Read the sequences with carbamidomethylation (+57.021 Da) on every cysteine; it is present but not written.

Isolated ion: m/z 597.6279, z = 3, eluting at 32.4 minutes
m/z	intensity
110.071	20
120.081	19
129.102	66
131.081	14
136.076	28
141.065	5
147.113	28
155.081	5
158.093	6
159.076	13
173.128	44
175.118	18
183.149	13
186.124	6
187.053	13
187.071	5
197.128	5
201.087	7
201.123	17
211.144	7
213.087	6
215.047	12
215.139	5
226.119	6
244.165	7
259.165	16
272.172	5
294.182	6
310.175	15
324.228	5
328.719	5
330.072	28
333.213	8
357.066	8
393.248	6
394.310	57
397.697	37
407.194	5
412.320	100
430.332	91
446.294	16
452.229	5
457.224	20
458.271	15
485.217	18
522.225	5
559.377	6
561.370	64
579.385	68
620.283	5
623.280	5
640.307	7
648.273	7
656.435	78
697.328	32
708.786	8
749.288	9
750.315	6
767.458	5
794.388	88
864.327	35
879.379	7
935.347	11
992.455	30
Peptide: KDDSTSDDAAEPLLSVK, secure
PTMs: none
Formula: C74H123N19O32
Calculated monoisotopic mass: 1789.8582 Da
Precursor error: +2.1 ppm
Share of listed intensity explained: 22%
Bonds covered: 9 of 16
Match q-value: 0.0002
Protein: Poly(U)-specific endoribonuclease homolog (LOC552734, A0A7M7RBC3)
Location: 366-382
Peaks accounted for:
- 656.435: y(6)
- 129.102: y(1)-H2O
- 864.327: b(8)
- 147.113: y(1)
- 446.294: y(4)
- 935.347: b(9)
- 749.288: b(7)
- 333.213: y(3)
- 226.119: b(2)-H2O
- 393.248: y(7)^2
- 559.377: y(5)
- 767.458: y(7)-H2O
- 328.719: y(6)^2
- 215.139: y(4)-NH3^2

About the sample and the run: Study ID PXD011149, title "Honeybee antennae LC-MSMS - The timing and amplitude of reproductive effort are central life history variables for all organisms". Source species: Apis mellifera. Nurse bee antennae homogenized in liquid nitrogen, urea/thiourea/CHAPS lysis, trypsin digestion, high pH reversed-phase fractionation into 7 fractions; nano-LC-MS/MS on Q Exactive HF with EASY-nLC 1200; label-free quantification in PEAKS. Digestion was done with trypsin.